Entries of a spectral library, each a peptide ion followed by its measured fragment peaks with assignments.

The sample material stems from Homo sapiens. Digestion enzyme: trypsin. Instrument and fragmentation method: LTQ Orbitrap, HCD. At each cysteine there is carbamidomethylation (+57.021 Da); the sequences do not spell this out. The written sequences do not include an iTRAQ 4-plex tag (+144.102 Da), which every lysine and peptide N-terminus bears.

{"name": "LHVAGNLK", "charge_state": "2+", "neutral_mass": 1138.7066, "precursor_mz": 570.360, "ms2": [[100.0839, 32], [101.0877, 196], [110.0713, 302, "immonium H"], [120.0807, 56], [122.0713, 53], [130.0647, 28], [136.0757, 61], [138.0665, 33], [141.1023, 38], [145.1088, 237, "cleaved tag"], [158.0923, 33], [163.1192, 79], [164.1182, 91], [166.0608, 28], [167.0927, 93], [175.1189, 82], [205.1448, 38], [209.1395, 82, "internal HV-CO"], [228.1822, 35], [233.1396, 34], [237.1345, 104, "internal HV"], [246.1430, 57], [246.1930, 58], [251.1505, 36], [258.1933, 34, "b1+"], [274.1382, 58], [274.1881, 31, "y1-NH3+"], [290.1612, 73], [291.2148, 598, "y1+"], [301.1996, 45], [348.2369, 51], [358.2247, 31], [367.2578, 40, "a2+"], [373.2066, 28], [388.2674, 39], [394.2682, 40], [395.2515, 141, "b2+"], [402.2475, 74], [404.2990, 245, "y2+"], [405.2589, 27], [415.2372, 40], [441.7673, 127, "y7++"], [464.2352, 29], [466.3255, 60, "a3+"], [477.2755, 42], [494.3206, 112, "b3+"], [501.3135, 43, "y3-NH3+"], [509.8033, 75], [518.3411, 95, "y3+"], [561.8522, 31, "p-NH3++"], [565.2758, 32], [565.3585, 45, "b4+"], [574.2731, 42], [575.2827, 60], [575.3627, 387, "y4+"], [592.3218, 34], [628.3907, 31], [629.3750, 46, "y5-NH3+"], [646.4006, 999, "y5+"], [647.3545, 26], [736.4229, 45, "b6+"], [745.4684, 381, "y6+"], [882.5281, 105, "y7+"], [995.6174, 59]]}
Est. probability: 0.99

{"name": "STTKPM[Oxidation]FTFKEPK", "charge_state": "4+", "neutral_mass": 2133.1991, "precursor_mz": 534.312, "ms2": [[101.0872, 45], [110.0714, 99], [120.0809, 70, "immonium F"], [136.0758, 51], [141.1019, 34], [145.1071, 95], [145.1128, 142], [148.8804, 35], [163.1188, 66], [167.0928, 60], [173.5199, 34], [175.1190, 102], [228.1869, 58], [291.2163, 295, "y1+"], [301.2010, 35], [317.7133, 36], [331.7106, 41], [339.7265, 95], [348.2365, 41], [353.7243, 131, "b4++"], [362.2523, 43], [370.2600, 46, "y2-H2O+"], [388.2714, 618, "y2+"], [395.2611, 38, "y4++"], [402.2476, 117, "b5++"], [420.2569, 63], [435.2366, 82], [436.2847, 39], [443.7681, 41], [460.9167, 43], [468.7966, 64, "y5++"], [490.2982, 34], [499.3028, 122, "y3-H2O+"], [499.8992, 44], [507.3043, 41], [507.5553, 40], [513.8085, 34], [514.0585, 44], [518.0607, 118], [518.3110, 800, "p-CH4SO++++"], [518.5620, 999, "p-CH4SO++++ isotope"], [530.0571, 36, "p-NH3++++"], [530.3052, 48, "p-NH3++++ isotope"], [531.2932, 43], [561.6601, 70], [561.9929, 85], [562.3347, 69], [582.9915, 47, "b11+++"], [583.3257, 65, "b11+++ isotope"], [592.8553, 55, "y7++"], [613.6995, 48], [614.0347, 81], [620.3508, 39], [634.3712, 43], [636.7073, 56], [642.3771, 49], [642.7101, 377], [658.0388, 43], [658.3759, 61], [664.0435, 217], [682.8987, 132, "y9-CH4SO++"], [714.8978, 42, "y9++"], [729.3961, 46], [770.4329, 42]]}
Est. probability: 0.90

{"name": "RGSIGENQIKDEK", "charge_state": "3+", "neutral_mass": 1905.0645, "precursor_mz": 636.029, "ms2": [[101.0871, 136], [110.0707, 131], [138.0655, 71], [139.0580, 59], [145.1087, 224, "cleaved tag"], [148.8904, 61], [158.0919, 56], [163.1192, 149], [167.0921, 164], [175.1181, 108], [246.1928, 55], [291.2149, 657, "y1+"], [308.1882, 57, "b5++"], [341.1806, 58], [372.7101, 65, "b6++"], [388.2303, 76, "internal KD"], [388.2670, 81], [389.1805, 55], [402.2474, 716, "y2-H2O+"], [404.2449, 94, "y4++"], [410.2281, 50], [419.2739, 76], [420.2574, 812, "y2+"], [421.2173, 87, "b7-NH3++"], [428.5622, 51], [428.5930, 52], [429.7316, 95, "b7++"], [438.2441, 160], [441.5813, 63], [460.7867, 184, "y5++"], [469.7690, 54], [478.7725, 215], [485.2477, 57, "b8-NH3++"], [493.7602, 117, "b8++"], [516.8034, 50], [518.3423, 70], [535.2843, 167, "y3+"], [558.3482, 67, "b4+"], [561.8144, 78], [581.8375, 137, "y7++"], [595.6547, 170], [605.5740, 54], [615.3628, 112], [624.6821, 138], [626.3547, 64], [630.0256, 257, "p-H2O+++"], [630.3549, 999, "p-NH3+++"], [675.3723, 50], [686.3973, 55, "b10++"], [686.9026, 117], [688.4467, 130], [719.3916, 49], [726.3999, 50, "b6-H2O+"], [735.4003, 98, "b11-NH3++"], [743.9138, 386, "b11++"], [744.4164, 600, "b6+"], [761.4353, 54], [803.4426, 95, "y12++"], [807.4804, 79, "y4+"], [858.4540, 75, "b7+"], [877.3315, 54], [881.4902, 89], [1079.8760, 51], [1798.7280, 57]]}
Est. probability: 0.99

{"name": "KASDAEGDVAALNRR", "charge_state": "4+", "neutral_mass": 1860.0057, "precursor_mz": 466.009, "ms2": [[101.0877, 82], [120.0809, 35], [143.1180, 38, "internal VA-CO"], [145.1090, 220, "cleaved tag"], [158.0925, 40, "y1-NH3+"], [163.1191, 47], [167.0928, 226], [171.1130, 35, "internal VA"], [175.1191, 168, "y1+"], [195.1593, 208], [209.1569, 111, "b1++"], [228.1828, 54], [230.6780, 58], [255.1689, 47], [269.1667, 72], [274.1942, 147], [279.1862, 149, "b3-H2O++"], [288.1912, 142, "b3++"], [291.2153, 226], [296.7051, 75], [302.2024, 36], [309.7132, 50], [336.7001, 110, "b4-H2O++"], [345.2042, 44], [345.7052, 999, "b4++"], [350.7143, 59, "y6++"], [381.2235, 137, "b5++"], [400.2488, 727, "y7++"], [402.2466, 156], [404.3012, 39], [420.2575, 77], [428.2362, 96, "y3-NH3+"], [431.7471, 50], [445.2625, 39, "y3+"], [445.7452, 162, "b6++"], [457.7627, 38, "y8++"], [460.2712, 50], [461.5062, 75, "p-H2O++++"], [461.7563, 91, "p-NH3++++"], [473.2840, 54], [474.2555, 108, "b7++"], [486.2729, 211, "y9++"], [522.7648, 58, "b8-H2O++"], [531.7697, 451, "b8++"], [541.3206, 92, "y4-NH3+"], [544.3221, 55], [546.3010, 87], [550.7943, 75, "y10++"], [557.3657, 38, "b3-H2O+"], [569.3516, 36], [572.9755, 61], [573.3094, 79], [581.3036, 36, "b9++"], [586.3129, 330, "y11++"], [612.3582, 186, "y5-NH3+"], [629.3859, 40, "y5+"], [643.3897, 47], [643.8256, 58, "y12++"], [646.3524, 92], [683.3957, 156, "y6-NH3+"], [687.3414, 44, "y13++"], [690.4041, 111, "b4+"], [722.8622, 49, "y14++"], [723.3629, 51, "y14++ isotope"]]}
Est. probability: 0.99